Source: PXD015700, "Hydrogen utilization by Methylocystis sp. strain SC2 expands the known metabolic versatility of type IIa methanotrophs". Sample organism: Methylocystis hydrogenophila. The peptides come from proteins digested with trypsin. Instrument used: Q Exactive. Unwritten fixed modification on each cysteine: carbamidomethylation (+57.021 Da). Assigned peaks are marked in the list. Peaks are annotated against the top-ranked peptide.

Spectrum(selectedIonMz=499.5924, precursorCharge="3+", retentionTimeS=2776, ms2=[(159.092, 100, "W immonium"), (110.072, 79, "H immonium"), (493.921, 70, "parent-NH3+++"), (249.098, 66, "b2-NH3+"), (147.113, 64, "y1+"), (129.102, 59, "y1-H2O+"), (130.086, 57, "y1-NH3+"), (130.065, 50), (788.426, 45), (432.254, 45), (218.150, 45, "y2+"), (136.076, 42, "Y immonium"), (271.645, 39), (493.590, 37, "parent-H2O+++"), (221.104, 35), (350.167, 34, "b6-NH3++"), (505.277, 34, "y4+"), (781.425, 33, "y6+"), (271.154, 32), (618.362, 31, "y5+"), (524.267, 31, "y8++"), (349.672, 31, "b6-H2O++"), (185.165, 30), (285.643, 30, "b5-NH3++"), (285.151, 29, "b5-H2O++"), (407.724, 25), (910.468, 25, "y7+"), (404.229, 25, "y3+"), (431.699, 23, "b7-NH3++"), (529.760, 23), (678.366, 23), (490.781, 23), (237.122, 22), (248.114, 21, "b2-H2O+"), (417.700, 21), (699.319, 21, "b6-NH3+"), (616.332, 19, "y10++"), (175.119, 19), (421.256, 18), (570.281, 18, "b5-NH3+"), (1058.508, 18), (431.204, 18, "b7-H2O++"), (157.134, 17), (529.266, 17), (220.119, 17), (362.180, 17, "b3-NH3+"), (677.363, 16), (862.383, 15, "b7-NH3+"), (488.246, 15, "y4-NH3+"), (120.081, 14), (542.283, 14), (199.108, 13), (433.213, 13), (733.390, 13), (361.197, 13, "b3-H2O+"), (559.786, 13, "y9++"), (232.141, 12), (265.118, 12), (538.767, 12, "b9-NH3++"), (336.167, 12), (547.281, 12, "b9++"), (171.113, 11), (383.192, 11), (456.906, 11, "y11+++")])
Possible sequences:
1) QHLAHEYLTWAK [0.99]
PTMs: none | Intensity explained: 64% | Bond coverage: 11 of 11 | Precursor neutral mass: 1495.755 Da | Order not shown by the fragments: none